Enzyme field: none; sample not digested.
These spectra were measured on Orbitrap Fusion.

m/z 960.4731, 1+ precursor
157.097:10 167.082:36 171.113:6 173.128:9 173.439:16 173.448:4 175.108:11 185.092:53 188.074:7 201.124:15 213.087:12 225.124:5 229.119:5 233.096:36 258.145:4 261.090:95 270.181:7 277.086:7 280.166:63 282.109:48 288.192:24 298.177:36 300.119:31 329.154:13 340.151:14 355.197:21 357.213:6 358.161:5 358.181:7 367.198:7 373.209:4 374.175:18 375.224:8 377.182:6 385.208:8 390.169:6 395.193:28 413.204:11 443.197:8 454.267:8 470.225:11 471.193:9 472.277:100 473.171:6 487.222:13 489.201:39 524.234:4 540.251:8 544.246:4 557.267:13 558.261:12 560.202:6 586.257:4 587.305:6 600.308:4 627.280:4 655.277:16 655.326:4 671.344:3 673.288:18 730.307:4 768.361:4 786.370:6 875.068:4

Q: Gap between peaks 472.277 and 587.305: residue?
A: They sit 115.028 apart, and that matches aspartate (D) (residue mass 115.027).

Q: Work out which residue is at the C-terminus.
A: Valine (V).

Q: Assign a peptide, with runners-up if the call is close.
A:
* MEIDPSLGV: 0.99

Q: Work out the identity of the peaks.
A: 157.10 = y2-H2O, 167.08 = int. PS-H2O, 171.11 = int. LG, 173.13 = int. SL-CO, 175.11 = y2, 185.09 = int. PS, 201.12 = int. SL, 213.09 = int. DP, 229.12 = int. ID, 233.10 = a2, 258.15 = int. SLG, 261.09 = b2, 270.18 = y3-H2O, 280.17 = int. PSL-H2O, 282.11 = int. DPS-H2O, 288.19 = y3, 298.18 = int. PSL, 300.12 = int. DPS, 340.15 = int. EID-H2O, 355.20 = int. PSLG, 357.21 = y4-H2O, 358.16 = int. EID, 374.18 = b3, 375.22 = y4, 413.20 = int. IDPS, 454.27 = y5-H2O, 471.19 = b4-H2O, 472.28 = y5, 489.20 = b4, 558.26 = a5, 586.26 = b5, 587.31 = y6, 655.28 = b6-H2O, 673.29 = b6, 768.36 = b7-H2O, 786.37 = b7

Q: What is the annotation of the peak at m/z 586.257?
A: m/z 586.257 is b5: the first 5 residues (MEIDP), charge 1+.

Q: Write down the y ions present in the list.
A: y2, y3, y4, y5 and y6.